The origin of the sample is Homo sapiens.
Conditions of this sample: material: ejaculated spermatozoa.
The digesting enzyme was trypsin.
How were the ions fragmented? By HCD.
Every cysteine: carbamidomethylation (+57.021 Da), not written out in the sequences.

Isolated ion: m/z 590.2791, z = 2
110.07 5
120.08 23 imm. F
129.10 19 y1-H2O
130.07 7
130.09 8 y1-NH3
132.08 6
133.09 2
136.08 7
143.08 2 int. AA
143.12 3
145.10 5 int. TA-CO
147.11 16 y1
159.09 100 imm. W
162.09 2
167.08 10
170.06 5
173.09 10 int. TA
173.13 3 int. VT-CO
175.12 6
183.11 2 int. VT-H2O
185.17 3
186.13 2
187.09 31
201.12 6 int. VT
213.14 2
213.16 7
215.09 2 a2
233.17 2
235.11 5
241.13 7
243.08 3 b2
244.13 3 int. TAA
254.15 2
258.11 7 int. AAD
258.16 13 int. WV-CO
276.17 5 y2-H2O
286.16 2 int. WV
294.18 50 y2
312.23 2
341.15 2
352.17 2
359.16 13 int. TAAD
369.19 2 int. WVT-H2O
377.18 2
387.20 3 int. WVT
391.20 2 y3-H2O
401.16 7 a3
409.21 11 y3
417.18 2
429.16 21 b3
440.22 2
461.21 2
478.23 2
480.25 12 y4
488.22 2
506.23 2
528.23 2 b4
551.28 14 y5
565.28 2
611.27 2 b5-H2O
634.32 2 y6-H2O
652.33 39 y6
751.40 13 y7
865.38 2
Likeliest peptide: [Gln->pyro-Glu]-QMWVTAADFK
ID confidence: 99%
Mods: cyclisation to pyroglutamate on the N-terminus
Molecular formula: C55H78N12O15S
Matched intensity: 76%
Bonds covered: 8 of 9
Protein: Actin-related protein T2 (ACTRT2, Q8TDY3)
Protein positions: 356-365
Precursor neutral mass: 1178.544 Da